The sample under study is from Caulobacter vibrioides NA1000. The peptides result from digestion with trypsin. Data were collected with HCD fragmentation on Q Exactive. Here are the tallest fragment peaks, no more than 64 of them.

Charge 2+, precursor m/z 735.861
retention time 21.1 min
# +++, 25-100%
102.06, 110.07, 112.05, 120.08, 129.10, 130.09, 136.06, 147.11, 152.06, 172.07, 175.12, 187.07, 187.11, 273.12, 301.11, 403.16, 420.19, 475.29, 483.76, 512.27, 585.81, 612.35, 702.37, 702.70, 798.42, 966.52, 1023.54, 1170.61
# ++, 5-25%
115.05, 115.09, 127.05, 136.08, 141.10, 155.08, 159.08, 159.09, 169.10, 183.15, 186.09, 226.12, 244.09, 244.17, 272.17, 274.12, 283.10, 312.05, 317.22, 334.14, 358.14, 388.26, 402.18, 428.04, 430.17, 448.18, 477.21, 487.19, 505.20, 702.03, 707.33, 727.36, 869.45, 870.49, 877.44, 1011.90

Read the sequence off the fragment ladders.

The precursor is at m/z 735.861, its charge is 2+, and its neutral mass is 1469.707 Da.

Beginning at water plus a proton (19.018), read the y ions from the C-terminus:
y1 147.11: +128.09 = K
y3 317.22: +170.11 = a mass that would fit A + V, or G + L/I
y4 388.26: +71.04 = A
y5 475.29: +87.03 = S
y6 612.35: +137.06 = H
y7 798.42: +186.07 = W
y9 966.52: +168.10 = a mass that would fit A + P
y10 1023.54: +57.02 = G
y11 1170.61: +147.07 = F
From the final y ion to the full peptide (MH+): 300.10 = a mass that would fit H + Y, or N + W

b-ion ladder, read starting at the N-terminus, from a single proton (1.007):
b(n) 115.05: +114.04 = maybe N, or G + G
b(n) 172.07: +57.02 = G
b(n) 301.11: +129.04 = E
b(n) 448.18: +147.07 = F
b(n) 505.20: +57.02 = G

Reading, N- to C-terminus: [114.04]GEFG[168.10]WHSA[170.11]K (unresolved stretches are given as masses).

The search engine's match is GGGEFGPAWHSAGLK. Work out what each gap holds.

- GG: calculated 114.043, observed 114.04
- PA: calculated 168.090, observed 168.10
- GL: calculated 170.106, observed 170.11
Calculated mass 1469.705 Da; observed 1469.707 Da.

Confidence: secure, 99%
Matched peaks: immonium E 102.06 | immonium H 110.07 | b2 115.05 | immonium F 120.08 | y1-H2O 129.10 | y1-NH3 130.09 | int(PA-CO) 141.10 | y1 147.11 | int(GP) 155.08 | int(SA) 159.08 | immonium W 159.09 | int(PA) 169.10 | b3 172.07 | int(GE) 187.07 | int(GPA) 226.12 | int(GGE) 244.09 | a4 273.12 | b4-H2O 283.10 | b4 301.11 | y3 317.22 | int(GEF) 334.14 | y4 388.26 | a5 420.19 | b5-H2O 430.17 | b5 448.18 | y5 475.29 | a6 477.21 | y9++ 483.76 | b6-H2O 487.19 | b6 505.20 | y10++ 512.27 | y11++ 585.81 | y6 612.35 | y7 798.42 | y9 966.52 | y10 1023.54 | y11 1170.61